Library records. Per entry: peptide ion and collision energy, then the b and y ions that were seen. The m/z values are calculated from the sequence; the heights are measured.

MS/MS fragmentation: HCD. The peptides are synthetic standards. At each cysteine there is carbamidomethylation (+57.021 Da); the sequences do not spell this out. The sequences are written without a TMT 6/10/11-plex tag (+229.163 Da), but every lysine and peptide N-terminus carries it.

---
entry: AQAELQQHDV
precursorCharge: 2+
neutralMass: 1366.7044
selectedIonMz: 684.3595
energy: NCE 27
masses: [625.8200, 568.3065, 370.1721, 998.5468, 870.4882, 629.3456, 742.4297, 498.2307, 739.3734, 301.2073, 429.2659, 500.3030, 233.1132, 868.4159, 1067.5116]
heights: [1000, 470, 320, 290, 170, 130, 110, 70, 40, 30, 30, 20, 10, 10, 10]
ann: ["b9++", "b8++", "y3+", "b7+", "b6+", "b4+", "b5+", "y4+", "y6+", "b1+", "b2+", "b3+", "y2+", "y7+", "y9+"]

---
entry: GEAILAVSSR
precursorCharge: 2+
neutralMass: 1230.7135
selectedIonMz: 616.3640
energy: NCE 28
masses: [784.4766, 175.1190, 600.3555, 416.2343, 713.4395, 883.5450, 816.4938, 632.3726, 487.2714, 519.2885, 970.5771, 745.4567, 349.1830, 1057.6091, 287.1917, 448.2514, 262.1510, 945.5364]
heights: [1000, 850, 790, 730, 600, 580, 520, 380, 310, 270, 270, 190, 180, 180, 160, 140, 120, 110]
ann: ["b6+", "y1+", "b4+", "b2+", "b5+", "b7+", "y8+", "y6+", "b3+", "y5+", "b8+", "y7+", "y3+", "b9+", "b1+", "y4+", "y2+", "y9+"]

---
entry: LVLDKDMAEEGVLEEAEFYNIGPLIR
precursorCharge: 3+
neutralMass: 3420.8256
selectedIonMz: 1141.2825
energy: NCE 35
masses: [830.4550, 571.8629, 879.9893, 670.4337, 801.9443, 343.2543, 737.4230, 1292.6997, 555.3613, 1092.6200, 1421.7423, 1001.0526, 936.5312, 175.1190, 945.5516, 442.3227, 1550.7849, 1221.6626, 1377.7010, 1663.8690, 672.9017, 1065.5739, 782.4883, 498.3398, 1165.6138, 637.3831, 1101.0924, 1819.9589, 668.4454, 1376.7069, 1602.8813, 514.3494, 1473.8387, 1624.3643, 1659.9028, 288.2030, 1344.7961, 1540.2966, 1758.9712, 1949.0015, 1320.6796, 1434.2203, 1762.9374, 1027.6915, 1239.1479, 1462.7538]
heights: [1000, 809, 809, 553, 489, 479, 436, 436, 426, 404, 383, 372, 362, 340, 340, 330, 330, 298, 298, 298, 277, 245, 234, 213, 213, 192, 160, 149, 138, 74, 74, 64, 64, 64, 64, 53, 53, 53, 53, 53, 43, 43, 43, 32, 32, 21]
ann: ["b11++", "b6++", "b12++", "b4+", "b10++", "b1+", "b9++", "y11+", "y5+", "y9+", "y12+", "b14++", "b13++", "y1+", "y8+", "b2+", "y13+", "y10+", "b20++", "y14+", "b8++", "b15++", "y7+", "y4+", "b17++", "b7++", "b16++", "y16+", "y6+", "y22++", "b10+", "b5++", "b9+", "b25++", "b11+", "y2+", "b8+", "y25++", "b12+", "y17+", "b19++", "y23++", "y15+", "b5+", "b18++", "b22++"]

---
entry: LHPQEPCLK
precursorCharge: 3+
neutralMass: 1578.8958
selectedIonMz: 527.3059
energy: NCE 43
masses: [480.3132, 343.2543, 376.2757, 489.3598, 746.4432, 649.3904, 353.2159, 240.6602, 373.7253, 289.1866, 417.7372, 705.4245, 325.1989, 875.4858, 577.3660, 834.4671]
heights: [1000, 900, 460, 290, 250, 200, 120, 80, 50, 40, 30, 30, 20, 20, 10, 10]
ann: ["b2+", "b1+", "y1+", "y2+", "y4+", "y3+", "b4++", "b2++", "y4++", "b3++", "b5++", "b4+", "y3++", "y5+", "b3+", "b5+"]

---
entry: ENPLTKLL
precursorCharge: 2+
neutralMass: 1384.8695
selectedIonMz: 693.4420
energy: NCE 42
masses: [359.2128, 473.2557, 913.6284, 703.4915, 571.3527, 683.3926, 602.4438, 570.3085, 784.4402, 627.8947, 1027.6713, 816.5756, 245.1860, 132.1019]
heights: [1000, 910, 450, 420, 370, 340, 310, 260, 230, 130, 130, 70, 30, 20]
ann: ["b1+", "b2+", "y6+", "y4+", "b6++", "b4+", "y3+", "b3+", "b5+", "b7++", "y7+", "y5+", "y2+", "y1+"]

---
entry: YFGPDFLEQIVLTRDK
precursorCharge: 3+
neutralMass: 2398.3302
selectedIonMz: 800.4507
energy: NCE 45
masses: [809.4031, 393.2336, 376.2757, 956.4716, 597.3234, 540.3019, 491.3027, 960.6039, 1069.5555, 1198.5981, 1330.7892, 861.5355, 1073.6880, 1201.7466, 601.3770, 748.4515, 1326.6567, 1443.8733, 795.9745, 647.4038, 902.0143, 374.7294, 431.2714, 480.8056, 537.3477, 930.5250, 1590.9417, 665.8983, 853.4879]
heights: [1000, 660, 540, 410, 340, 270, 180, 140, 130, 120, 120, 110, 100, 90, 50, 50, 50, 50, 40, 30, 30, 20, 20, 20, 20, 20, 20, 10, 10]
ann: ["b5+", "b1+", "y1+", "b6+", "b3+", "b2+", "y2+", "y6+", "b7+", "b8+", "y9+", "y5+", "y7+", "y8+", "y8++", "y4+", "b9+", "y10+", "y11++", "y3+", "y13++", "y4++", "y5++", "y6++", "y7++", "y14++", "y11+", "y9++", "y12++"]